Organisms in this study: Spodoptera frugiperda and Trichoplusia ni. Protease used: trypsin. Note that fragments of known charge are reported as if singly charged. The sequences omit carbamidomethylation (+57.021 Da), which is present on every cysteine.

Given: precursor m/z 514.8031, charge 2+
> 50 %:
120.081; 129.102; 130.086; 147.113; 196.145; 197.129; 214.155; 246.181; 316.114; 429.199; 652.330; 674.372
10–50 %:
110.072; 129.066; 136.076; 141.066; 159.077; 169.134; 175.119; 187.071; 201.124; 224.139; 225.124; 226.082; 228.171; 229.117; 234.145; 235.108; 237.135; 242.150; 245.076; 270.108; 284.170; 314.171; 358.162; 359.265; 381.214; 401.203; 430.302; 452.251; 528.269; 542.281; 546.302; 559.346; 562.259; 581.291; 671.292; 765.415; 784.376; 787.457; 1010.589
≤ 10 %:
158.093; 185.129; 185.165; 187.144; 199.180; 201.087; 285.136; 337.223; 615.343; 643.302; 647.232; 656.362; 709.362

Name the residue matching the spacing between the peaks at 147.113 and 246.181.
The difference is 99.068, which corresponds to valine (V), residue mass 99.068.

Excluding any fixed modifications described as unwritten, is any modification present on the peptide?
The answer is no.

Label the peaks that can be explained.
{"147.113": "y1 +K", "246.181": "y2 +V", "359.265": "y3 +I", "430.302": "y4 +A", "559.346": "y5 +E", "674.372": "y6 +D", "787.457": "y7 +I", "242.150": "b2 +QL", "129.102": "y1-18", "130.086": "y1-17", "228.171": "y2-18", "656.362": "y6-18", "224.139": "b2-18", "225.124": "b2-17", "337.223": "b3-18", "452.251": "b4-18", "581.291": "b5-18", "652.330": "b6-18", "765.415": "b7-18", "214.155": "a2", "185.129": "int. AI", "201.087": "int. EA", "201.124": "int. ID-28", "229.117": "int. ID", "245.076": "int. DE", "314.171": "int. EAI", "316.114": "int. DEA", "358.162": "int. IDE", "429.199": "int. IDEA"}

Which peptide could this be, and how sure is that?
QLIDEAIVK (prob. 99%)

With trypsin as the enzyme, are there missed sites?
None present.

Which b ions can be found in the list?
b2.

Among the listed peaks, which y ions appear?
y1, y2, y3, y4, y5, y6 and y7.